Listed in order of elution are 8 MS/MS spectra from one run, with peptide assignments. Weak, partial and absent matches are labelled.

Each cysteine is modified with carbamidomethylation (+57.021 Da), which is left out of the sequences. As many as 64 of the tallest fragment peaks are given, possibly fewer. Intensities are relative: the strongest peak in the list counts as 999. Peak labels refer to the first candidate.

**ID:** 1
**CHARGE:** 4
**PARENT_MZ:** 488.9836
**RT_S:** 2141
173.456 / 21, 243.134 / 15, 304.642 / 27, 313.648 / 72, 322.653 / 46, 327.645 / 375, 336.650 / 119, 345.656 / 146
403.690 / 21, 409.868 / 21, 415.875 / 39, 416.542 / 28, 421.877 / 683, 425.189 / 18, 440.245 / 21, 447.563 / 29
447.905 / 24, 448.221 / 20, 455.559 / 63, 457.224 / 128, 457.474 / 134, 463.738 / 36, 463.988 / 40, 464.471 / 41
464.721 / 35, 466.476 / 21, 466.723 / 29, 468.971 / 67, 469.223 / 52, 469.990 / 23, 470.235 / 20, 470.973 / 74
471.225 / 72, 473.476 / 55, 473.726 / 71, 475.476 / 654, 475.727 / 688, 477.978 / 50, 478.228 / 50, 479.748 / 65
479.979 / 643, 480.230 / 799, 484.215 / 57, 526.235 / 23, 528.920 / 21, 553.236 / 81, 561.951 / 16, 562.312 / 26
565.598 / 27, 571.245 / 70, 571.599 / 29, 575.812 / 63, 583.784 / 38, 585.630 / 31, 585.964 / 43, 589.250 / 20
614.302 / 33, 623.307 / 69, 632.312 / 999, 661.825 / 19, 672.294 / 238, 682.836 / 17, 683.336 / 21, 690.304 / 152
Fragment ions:
| m/z | ion |
|---|---|
| 425.189 | y3+ +M(ox)MK |
| 526.235 | y4+ +T |
| 583.784 | y11++ |
| 632.312 | y12++ +P |
| 421.877 | y12+++ |
| 682.836 | y13++ +T |
| 455.559 | y13+++ |
| 690.304 | b6+ |
| 345.656 | b6++ |
| 623.307 | y12-H2O++ |
| 484.215 | b4-H2O+ |
| 571.245 | b5-H2O+ |
| 672.294 | b6-H2O+ |
| 336.650 | b6-H2O++ |
| 661.825 | b13-H2O++ |
| 683.336 | y13++ iso1 |
Best match: EN(deam)RTSTPVRSPGGSTM(ox)MK
Certainty: 40%
Also possible: EN(deam)RTSTPVRSPGGSTMM(ox)K, probability 40%
Protein match: Paralemmin-1 (Palm, Q9Z0P4)

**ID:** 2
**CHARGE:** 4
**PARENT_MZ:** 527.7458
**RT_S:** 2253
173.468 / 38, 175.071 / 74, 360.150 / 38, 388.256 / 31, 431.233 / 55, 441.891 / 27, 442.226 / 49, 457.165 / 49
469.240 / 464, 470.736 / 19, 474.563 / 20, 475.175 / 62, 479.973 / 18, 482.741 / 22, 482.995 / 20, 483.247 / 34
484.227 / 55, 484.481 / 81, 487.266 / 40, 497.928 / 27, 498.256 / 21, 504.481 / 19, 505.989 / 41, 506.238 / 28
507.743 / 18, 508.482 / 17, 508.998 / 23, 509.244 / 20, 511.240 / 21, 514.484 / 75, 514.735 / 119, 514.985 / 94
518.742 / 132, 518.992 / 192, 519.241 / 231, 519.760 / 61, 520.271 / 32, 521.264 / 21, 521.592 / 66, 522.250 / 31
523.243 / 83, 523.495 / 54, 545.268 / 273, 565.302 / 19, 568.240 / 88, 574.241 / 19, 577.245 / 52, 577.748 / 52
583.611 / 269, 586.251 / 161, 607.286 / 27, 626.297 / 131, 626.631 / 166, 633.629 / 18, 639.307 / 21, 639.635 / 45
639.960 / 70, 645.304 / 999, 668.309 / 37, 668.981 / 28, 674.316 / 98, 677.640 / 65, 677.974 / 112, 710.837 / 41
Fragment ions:
| m/z | ion |
|---|---|
| 388.256 | y3+ +LQK |
| 469.240 | y8++ |
| 710.837 | y12++ |
| 545.268 | y14+++ +GR |
| 583.611 | y15+++ +D |
| 626.297 | y16+++ +Q |
| 645.304 | y17+++ +G |
| 484.227 | y17++++ |
| 674.316 | y18+++ +S |
| 505.989 | y18++++ |
| 175.071 | b2+ +SS |
| 360.150 | b4+ +GQ |
| 475.175 | b5+ +D |
| 586.251 | b11++ |
| 574.241 | b16+++ |
| 457.165 | b5-H2O+ |
| 577.245 | b11-H2O++ |
| 523.243 | parent-H2O++++ |
| 523.495 | parent-NH3++++ |
| 484.481 | y17++++ iso1 |
| 506.238 | y18++++ iso1 |
| 577.748 | b11-H2O++ iso1 |
| 626.631 | y16+++ iso1 |
Best match: SSGQDGRPQEEPHAEDLQK
Certainty: 85%
Chemical formula: C85H134N28O35
Protein match: Phosphatidylinositol 4-phosphate 5-kinase type-1 gamma (Pip5k1c, O70161)
Specificity: one end was not made by the enzyme

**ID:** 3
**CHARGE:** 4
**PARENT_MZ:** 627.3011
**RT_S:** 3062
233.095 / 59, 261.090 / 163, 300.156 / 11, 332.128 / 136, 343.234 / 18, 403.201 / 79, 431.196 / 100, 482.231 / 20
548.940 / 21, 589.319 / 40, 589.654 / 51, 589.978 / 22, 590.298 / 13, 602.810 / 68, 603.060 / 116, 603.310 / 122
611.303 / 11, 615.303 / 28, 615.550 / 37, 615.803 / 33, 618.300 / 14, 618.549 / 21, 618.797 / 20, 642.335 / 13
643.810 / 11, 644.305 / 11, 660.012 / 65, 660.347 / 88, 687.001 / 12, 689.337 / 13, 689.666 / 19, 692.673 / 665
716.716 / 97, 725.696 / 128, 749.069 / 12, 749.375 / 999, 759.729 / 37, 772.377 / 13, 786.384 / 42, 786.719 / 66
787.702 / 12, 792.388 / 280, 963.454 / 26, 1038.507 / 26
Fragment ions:
| m/z | ion |
|---|---|
| 343.234 | y3+ +PVK |
| 963.454 | y8+ |
| 482.231 | y8++ |
| 1038.507 | y17++ |
| 692.673 | y17+++ |
| 725.696 | y18+++ +V |
| 749.375 | y19+++ +A |
| 792.388 | y20+++ +E |
| 261.090 | b2+ +ME |
| 332.128 | b3+ +A |
| 431.196 | b4+ +V |
| 643.810 | b11++ |
| 772.377 | b13++ +EK |
| 233.095 | a2+ |
| 403.201 | a4+ |
| 602.810 | parent-H3PO4++++ |
| 300.156 | EAV internal |
| 603.060 | parent-H3PO4++++ iso1 |
| 603.310 | parent-H3PO4++++ iso2 |
Best match: MEAVPDTERKEEKPEVQS(ph)PVK
Certainty: 85%
Chemical formula: C103H173N28O40PS
Protein match: (E3-independent) E2 ubiquitin-conjugating enzyme UBE2O (Ube2o, Q6ZPJ3)

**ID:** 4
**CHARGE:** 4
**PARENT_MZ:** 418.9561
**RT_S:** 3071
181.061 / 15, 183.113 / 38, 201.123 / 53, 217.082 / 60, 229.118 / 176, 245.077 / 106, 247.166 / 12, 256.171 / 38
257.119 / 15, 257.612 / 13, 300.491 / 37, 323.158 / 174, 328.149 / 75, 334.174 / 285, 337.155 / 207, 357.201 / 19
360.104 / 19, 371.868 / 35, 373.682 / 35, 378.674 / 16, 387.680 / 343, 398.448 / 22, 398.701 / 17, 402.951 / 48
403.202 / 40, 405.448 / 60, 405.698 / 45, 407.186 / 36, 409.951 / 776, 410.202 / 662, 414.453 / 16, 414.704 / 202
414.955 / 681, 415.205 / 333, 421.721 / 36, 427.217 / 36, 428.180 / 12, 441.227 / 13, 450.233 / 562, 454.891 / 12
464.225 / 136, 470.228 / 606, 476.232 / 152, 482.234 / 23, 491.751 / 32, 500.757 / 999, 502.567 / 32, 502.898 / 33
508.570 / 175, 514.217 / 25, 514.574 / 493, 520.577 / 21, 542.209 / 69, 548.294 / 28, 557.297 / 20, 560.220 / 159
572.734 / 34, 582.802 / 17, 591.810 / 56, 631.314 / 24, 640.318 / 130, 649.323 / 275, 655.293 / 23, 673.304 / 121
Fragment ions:
| m/z | ion |
|---|---|
| 256.171 | y4++ |
| 357.201 | y6++ +SD |
| 421.721 | y7++ +E |
| 450.233 | y8++ +G |
| 300.491 | y8+++ |
| 500.757 | y9++ +T |
| 334.174 | y9+++ |
| 557.297 | y10++ +L |
| 371.868 | y10+++ |
| 482.234 | y13+++ +ESS(fo) |
| 520.577 | y14+++ +D |
| 229.118 | b2+ +ID |
| 560.220 | b5+ +ESS(fo) |
| 673.304 | b6+ +L |
| 441.227 | y8-H2O++ |
| 491.751 | y9-H2O++ |
| 548.294 | y10-H2O++ |
| 649.323 | y12-H2O++ |
| 542.209 | b5-H2O+ |
| 655.293 | b6-H2O+ |
| 201.123 | a2+ |
| 414.453 | parent-H2O++++ |
Best match: IDESS(fo)LTGESDHVKK
Certainty: 45%
Also possible: IDES(fo)SLTGESDHVKK, probability 40%

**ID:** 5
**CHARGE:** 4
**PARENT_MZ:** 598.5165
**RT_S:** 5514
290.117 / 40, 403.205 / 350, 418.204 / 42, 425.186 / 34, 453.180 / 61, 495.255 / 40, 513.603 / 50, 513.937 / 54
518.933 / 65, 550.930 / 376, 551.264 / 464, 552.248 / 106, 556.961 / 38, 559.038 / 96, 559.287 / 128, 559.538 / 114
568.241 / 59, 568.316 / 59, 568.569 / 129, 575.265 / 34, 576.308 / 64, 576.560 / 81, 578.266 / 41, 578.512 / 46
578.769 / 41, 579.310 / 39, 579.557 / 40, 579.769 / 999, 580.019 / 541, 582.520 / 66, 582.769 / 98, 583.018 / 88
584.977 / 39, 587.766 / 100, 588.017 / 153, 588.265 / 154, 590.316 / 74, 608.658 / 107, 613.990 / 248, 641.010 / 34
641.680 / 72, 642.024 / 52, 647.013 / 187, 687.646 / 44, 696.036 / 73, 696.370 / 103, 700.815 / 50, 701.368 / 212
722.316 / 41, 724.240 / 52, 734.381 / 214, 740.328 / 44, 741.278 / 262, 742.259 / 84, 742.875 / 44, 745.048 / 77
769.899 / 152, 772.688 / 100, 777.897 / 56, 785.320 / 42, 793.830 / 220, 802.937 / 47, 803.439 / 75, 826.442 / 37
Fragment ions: -
Best match: unassigned

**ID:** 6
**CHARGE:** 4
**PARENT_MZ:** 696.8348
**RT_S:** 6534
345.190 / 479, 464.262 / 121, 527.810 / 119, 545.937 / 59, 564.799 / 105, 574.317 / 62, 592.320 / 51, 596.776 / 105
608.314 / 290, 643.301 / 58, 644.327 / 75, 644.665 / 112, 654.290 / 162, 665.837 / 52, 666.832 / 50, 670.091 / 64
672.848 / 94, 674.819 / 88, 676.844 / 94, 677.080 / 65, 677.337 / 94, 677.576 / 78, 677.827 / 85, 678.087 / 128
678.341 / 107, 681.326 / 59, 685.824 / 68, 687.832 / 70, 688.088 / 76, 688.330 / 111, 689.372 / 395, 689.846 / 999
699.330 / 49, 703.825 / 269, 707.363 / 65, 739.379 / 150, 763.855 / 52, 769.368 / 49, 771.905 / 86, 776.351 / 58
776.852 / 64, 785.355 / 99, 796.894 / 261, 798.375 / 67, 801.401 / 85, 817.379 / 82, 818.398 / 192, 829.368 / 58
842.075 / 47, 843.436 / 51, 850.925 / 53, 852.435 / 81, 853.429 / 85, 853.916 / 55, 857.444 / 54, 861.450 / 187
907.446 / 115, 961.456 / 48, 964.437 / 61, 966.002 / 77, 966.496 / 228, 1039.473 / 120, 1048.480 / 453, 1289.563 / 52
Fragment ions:
| m/z | ion |
|---|---|
| 464.262 | y4+ |
| 592.320 | y5+ +Q |
| 689.372 | y6+ +P |
| 345.190 | y6++ |
| 564.799 | y10++ |
| 608.314 | y11++ +S |
| 689.846 | y12++ +Y |
| 739.379 | y13++ +V |
| 796.894 | y14++ +D |
| 861.450 | b7+ |
| 596.776 | b10++ +DSE |
| 654.290 | b11++ +D |
| 703.825 | b12++ +V |
| 785.355 | b13++ +Y |
| 964.437 | b16++ +SRS(fo) |
| 1048.480 | b18++ +PA |
| 699.330 | b18+++ |
| 681.326 | y12-NH3++ |
| 843.436 | b7-H2O+ |
| 1289.563 | b11-H2O+ |
| 776.351 | b13-H2O++ |
| 1039.473 | b18-H2O++ |
| 776.852 | b13-H2O++ iso1 |
Best match: ELDRFSLDSEDVYSRS(fo)PAPQAAFR
Certainty: 30%
Also possible: ELDRFSLDSEDVYS(fo)RSPAPQAAFR, probability 5%

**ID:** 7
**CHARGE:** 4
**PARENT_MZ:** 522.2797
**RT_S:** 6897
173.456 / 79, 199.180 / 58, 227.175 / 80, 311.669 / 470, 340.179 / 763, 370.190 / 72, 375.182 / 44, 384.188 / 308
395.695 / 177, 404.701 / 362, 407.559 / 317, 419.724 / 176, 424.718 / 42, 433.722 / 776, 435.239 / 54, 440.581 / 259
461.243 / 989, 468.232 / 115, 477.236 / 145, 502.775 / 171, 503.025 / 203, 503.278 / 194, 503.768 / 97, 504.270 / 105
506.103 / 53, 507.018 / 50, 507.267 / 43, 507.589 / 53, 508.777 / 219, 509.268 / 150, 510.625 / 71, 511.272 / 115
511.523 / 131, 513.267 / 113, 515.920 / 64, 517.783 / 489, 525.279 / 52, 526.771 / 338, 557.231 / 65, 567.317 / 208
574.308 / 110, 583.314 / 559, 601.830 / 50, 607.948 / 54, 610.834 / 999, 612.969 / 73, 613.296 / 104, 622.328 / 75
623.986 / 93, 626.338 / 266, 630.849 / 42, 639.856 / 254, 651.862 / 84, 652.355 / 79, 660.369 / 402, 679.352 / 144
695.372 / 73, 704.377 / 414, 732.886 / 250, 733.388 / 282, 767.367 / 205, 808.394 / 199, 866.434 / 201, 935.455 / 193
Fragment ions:
| m/z | ion |
|---|---|
| 525.279 | y5+ |
| 622.328 | y6+ +P |
| 311.669 | y6++ |
| 679.352 | y7+ +G |
| 340.179 | y7++ |
| 808.394 | y8+ +E |
| 404.701 | y8++ |
| 461.243 | y9++ +L |
| 517.783 | y10++ +L |
| 567.317 | y11++ +V |
| 610.834 | y12++ +S |
| 407.559 | y12+++ |
| 660.369 | y13++ +V |
| 440.581 | y13+++ |
| 510.625 | y15+++ +PL |
| 557.231 | b5+ |
| 767.367 | b7+ +PL |
| 384.188 | b7++ |
| 866.434 | b8+ +V |
| 433.722 | b8++ |
| 477.236 | b9++ +S |
| 526.771 | b10++ +V |
| 583.314 | b11++ +L |
| 639.856 | b12++ +L |
| 704.377 | b13++ +E |
| 732.886 | b14++ +G |
| 507.267 | y5-H2O+ |
| 395.695 | y8-H2O++ |
| 508.777 | y10-H2O++ |
| 509.268 | y10-NH3++ |
| 601.830 | y12-H2O++ |
| 375.182 | b7-H2O++ |
| 424.718 | b8-H2O++ |
| 935.455 | b9-H2O+ |
| 468.232 | b9-H2O++ |
| 574.308 | b11-H2O++ |
| 630.849 | b12-H2O++ |
| 695.372 | b13-H2O++ |
| 199.180 | LL-CO internal |
| 227.175 | LL internal |
| 733.388 | b14++ iso1 |
Best match: N(-nh3)SDRTPLVSVLLEGPPHSGK
Certainty: 70%

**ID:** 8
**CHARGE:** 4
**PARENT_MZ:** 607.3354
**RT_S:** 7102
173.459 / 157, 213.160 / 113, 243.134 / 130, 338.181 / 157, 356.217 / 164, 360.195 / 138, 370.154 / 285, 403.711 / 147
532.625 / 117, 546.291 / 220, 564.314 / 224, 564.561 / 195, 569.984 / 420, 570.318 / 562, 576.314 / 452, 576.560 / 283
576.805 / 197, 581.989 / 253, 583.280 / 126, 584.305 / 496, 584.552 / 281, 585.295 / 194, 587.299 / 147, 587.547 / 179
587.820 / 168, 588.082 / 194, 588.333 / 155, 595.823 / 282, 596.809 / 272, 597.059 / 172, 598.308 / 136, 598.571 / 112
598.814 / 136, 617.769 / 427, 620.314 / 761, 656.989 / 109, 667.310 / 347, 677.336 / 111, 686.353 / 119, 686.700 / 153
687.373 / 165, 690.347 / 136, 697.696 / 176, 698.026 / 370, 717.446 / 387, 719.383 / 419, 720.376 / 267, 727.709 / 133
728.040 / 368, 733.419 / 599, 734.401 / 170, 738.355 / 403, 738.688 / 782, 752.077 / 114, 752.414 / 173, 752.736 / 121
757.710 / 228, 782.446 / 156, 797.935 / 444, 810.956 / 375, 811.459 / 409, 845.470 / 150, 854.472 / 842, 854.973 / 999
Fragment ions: -
Best match: unknown

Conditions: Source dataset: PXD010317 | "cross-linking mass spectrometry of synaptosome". The sample was prepared from Mus musculus. Conditions of this sample: run type: fraction series; strain: C57BL/6; material: hippocampus; extract: synaptosome fraction; treatment: DSSO cross-linking; fraction: SCX fraction 17. Digest: trypsin. MS instrument: LTQ Orbitrap Elite | fragmentation: CID.